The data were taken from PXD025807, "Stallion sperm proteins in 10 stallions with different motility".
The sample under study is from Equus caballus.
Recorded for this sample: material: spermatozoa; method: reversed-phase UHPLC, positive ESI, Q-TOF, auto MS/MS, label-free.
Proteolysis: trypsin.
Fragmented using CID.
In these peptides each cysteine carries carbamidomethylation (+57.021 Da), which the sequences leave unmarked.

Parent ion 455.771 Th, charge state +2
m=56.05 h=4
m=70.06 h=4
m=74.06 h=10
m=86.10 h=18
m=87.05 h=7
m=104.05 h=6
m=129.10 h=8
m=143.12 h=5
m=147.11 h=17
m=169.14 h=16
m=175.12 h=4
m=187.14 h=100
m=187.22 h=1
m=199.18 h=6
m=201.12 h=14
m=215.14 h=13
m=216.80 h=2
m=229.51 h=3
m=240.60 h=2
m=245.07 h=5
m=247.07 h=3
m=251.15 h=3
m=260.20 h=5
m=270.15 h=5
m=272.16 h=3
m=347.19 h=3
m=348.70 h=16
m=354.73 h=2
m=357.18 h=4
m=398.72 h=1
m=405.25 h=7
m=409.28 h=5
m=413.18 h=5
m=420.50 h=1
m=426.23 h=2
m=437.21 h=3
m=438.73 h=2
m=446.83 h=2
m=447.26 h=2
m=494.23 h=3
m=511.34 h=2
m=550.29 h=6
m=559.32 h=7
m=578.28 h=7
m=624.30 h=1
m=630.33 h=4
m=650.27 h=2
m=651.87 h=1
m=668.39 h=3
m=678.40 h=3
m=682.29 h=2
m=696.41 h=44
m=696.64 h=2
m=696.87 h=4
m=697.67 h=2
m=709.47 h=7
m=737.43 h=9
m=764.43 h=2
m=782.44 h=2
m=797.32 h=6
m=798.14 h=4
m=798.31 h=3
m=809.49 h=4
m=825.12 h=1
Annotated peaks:
- y1 +K, 147.11
- y2 +I, 260.20
- y6, 696.41
- y6++, 348.70
- y7 +L, 809.49
- y7++, 405.25
- b2 +TL, 215.14
- b3 +G, 272.16
- b7, 764.43
- y1-H2O, 129.10
- y6-H2O, 678.40
- a1, 74.06
- a2, 187.14
- parent-NH3++, 447.26
- int LGEH, 437.21
- imm(L/I), 86.10
Likeliest peptide: TLGEHLIK [95%]
Modified residues: none
Molecular formula: C41H71N11O12
Monoisotopic mass: 909.5284 Da
Share of listed intensity explained: 57%
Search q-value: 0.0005
From protein: A-kinase anchoring protein 3 (AKAP3, A0A3Q2HIA1)
Species: Equus caballus